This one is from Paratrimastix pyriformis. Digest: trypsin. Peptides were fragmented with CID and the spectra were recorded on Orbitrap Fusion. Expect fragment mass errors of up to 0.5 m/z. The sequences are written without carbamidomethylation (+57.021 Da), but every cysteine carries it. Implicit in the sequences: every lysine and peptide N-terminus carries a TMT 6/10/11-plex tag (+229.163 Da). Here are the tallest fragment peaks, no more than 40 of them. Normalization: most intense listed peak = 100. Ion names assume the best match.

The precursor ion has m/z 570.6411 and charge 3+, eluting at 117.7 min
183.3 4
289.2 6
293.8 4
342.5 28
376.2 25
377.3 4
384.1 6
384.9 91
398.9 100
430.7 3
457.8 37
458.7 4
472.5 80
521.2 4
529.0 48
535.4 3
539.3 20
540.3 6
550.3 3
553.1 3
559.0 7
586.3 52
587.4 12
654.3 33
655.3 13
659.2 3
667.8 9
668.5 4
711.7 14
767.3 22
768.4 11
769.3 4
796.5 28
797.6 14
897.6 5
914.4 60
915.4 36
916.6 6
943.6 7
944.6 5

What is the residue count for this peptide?
Residues: 12.

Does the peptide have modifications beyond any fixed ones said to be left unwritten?
Modifications to report: none.

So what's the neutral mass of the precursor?
First m/z − 1.00728, then × 3: 1708.901 Da.

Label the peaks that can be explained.
* 289.2 = y2 +NR
* 376.2 = y3 +S
* 539.3 = y4 +Y
* 654.3 = y5 +D
* 767.3 = y6 +I
* 384.1 = y6++
* 914.4 = y7 +F
* 457.8 = y7++
* 342.5 = b4++
* 796.5 = b5 +I
* 398.9 = b5++
* 943.6 = b6 +F
* 472.5 = b6++
* 529.0 = b7++ +I
* 711.7 = b10++ +DYS
* 521.2 = y4-H2O
* 586.3 = b3 or b8++
* 377.3 = y3 13C
* 540.3 = y4 13C
* 655.3 = y5 13C
* 797.6 = b5 13C
* 915.4 = y7 13C
* 944.6 = b6 13C

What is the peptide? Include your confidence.
EINPIFIDYSNR
P(correct): 0.99